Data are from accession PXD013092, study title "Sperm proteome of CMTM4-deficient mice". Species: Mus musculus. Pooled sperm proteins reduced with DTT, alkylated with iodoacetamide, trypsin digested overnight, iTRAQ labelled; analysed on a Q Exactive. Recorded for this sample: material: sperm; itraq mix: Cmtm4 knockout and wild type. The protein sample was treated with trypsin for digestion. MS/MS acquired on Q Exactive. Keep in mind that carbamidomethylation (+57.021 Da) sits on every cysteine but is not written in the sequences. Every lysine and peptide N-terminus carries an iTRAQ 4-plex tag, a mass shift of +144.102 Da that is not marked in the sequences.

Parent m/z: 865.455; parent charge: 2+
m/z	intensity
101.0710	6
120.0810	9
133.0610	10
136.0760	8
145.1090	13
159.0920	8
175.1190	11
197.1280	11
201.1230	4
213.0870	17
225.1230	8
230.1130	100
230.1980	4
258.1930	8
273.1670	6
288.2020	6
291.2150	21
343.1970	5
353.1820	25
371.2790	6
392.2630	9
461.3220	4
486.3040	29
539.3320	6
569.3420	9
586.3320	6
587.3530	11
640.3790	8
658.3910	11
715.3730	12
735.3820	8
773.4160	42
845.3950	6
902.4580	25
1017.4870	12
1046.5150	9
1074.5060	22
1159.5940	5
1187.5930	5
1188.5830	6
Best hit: ILDTADEN[Deamidated]GLLSLPN
Assignment confidence: confident
Mods: deamidation on N8; Elemental formula: C72[13C]3H124N17[15N]O28; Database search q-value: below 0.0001
Marked peaks: 133.0610 y1+, 230.1130 y2+, 343.1970 y3+, 258.1930 b1+, 371.2790 b2+, 486.3040 b3+, 587.3530 b4+, 658.3910 b5+, 773.4160 b6+, 902.4580 b7+, 1017.4870 b8+, 1074.5060 b9+, 1187.5930 b10+, 213.0870 y2-NH3+, 569.3420 b4-H2O+, 640.3790 b5-H2O+, 230.1980 a1+, 1046.5150 a9+, 1159.5940 a10+, 201.1230 int. LS, 145.1090 cleaved tag